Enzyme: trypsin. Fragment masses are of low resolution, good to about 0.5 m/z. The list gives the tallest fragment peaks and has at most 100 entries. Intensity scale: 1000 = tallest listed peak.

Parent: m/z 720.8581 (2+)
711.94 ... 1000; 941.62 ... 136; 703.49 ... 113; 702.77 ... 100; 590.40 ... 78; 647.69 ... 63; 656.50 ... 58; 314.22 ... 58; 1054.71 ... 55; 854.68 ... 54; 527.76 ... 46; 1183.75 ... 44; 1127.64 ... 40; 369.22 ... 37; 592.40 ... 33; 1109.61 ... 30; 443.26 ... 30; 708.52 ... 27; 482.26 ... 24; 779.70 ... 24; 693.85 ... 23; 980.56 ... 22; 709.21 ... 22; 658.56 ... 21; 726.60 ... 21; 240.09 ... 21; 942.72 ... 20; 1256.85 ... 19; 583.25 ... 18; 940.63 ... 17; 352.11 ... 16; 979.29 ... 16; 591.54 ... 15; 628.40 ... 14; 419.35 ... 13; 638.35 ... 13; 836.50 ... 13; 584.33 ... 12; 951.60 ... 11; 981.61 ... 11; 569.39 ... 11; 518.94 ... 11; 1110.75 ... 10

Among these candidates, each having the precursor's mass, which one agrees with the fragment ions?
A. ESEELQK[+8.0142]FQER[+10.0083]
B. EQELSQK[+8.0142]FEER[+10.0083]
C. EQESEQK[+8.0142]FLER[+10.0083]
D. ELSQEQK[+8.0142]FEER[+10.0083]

Result: B, EQELSQK[+8.0142]FEER[+10.0083]. Count the b and y ions that match: 5 for A, 14 for B, 10 for C and 9 for D.

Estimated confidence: high
Assignments:
y2: 314.22
y3: 443.26
y4: 590.40
y5: 726.60
y6: 854.68
y7: 941.62
y8: 1054.71
y9: 1183.75
y9(2+): 592.40
y10(2+): 656.50
b9: 1127.64
y5-H2O: 708.52
b2-H2O: 240.09
b3-H2O: 369.22
b4-H2O: 482.26
b5-H2O: 569.39
b8-H2O: 980.56
b9-H2O: 1109.61
p-H2O(2+): 711.94
y4 13C: 591.54
y7 13C: 942.72